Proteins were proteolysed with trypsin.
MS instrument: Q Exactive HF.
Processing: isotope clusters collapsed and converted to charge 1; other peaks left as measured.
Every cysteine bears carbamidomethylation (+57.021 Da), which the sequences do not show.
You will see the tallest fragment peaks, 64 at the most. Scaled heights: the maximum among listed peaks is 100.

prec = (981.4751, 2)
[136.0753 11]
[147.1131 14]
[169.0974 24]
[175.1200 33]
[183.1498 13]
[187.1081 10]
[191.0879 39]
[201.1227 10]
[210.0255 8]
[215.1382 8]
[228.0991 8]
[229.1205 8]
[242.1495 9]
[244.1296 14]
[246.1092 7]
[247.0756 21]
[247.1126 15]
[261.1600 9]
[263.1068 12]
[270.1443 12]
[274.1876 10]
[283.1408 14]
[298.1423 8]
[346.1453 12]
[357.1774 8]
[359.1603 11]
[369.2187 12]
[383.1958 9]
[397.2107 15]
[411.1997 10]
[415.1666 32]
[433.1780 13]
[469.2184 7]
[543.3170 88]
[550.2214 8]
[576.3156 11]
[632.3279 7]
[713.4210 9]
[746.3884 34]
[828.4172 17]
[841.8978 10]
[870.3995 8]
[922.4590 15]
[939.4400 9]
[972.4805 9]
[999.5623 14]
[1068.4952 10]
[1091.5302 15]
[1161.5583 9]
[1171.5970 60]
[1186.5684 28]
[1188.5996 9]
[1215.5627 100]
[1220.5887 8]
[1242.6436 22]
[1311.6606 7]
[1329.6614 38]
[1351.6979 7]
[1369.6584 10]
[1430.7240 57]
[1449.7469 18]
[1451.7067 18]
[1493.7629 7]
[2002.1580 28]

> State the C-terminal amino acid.
Lysine (K)

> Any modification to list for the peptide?
Negative.

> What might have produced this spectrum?
MDVSVTSAGDANTGLPEAVK (prob. 0.99)

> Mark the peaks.
ion	m/z
y1+	147.1131
b2+	247.0756
internal-PEA	298.1423
b3+	346.1453
internal-TGLP	369.2187
internal-GLPE	397.2107
b4-H2O+	415.1666
b4+	433.1780
y5+	543.3170
y7+	713.4210
p-H2O++	972.4805
y10+	999.5623
y12+	1171.5970
y13+	1242.6436
y14-H2O+	1311.6606
y14+	1329.6614
y15+	1430.7240

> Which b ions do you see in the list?
b2, b3 and b4.

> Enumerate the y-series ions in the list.
y1, y5, y7, y10, y12, y13, y14 and y15.

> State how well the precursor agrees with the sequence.
The m/z should be 981.4779 in theory, so the error is -2.8 ppm.

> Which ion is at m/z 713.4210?
The signal at m/z 713.4210 is annotated y7+: the last 7 residues (GLPEAVK), charge 1+.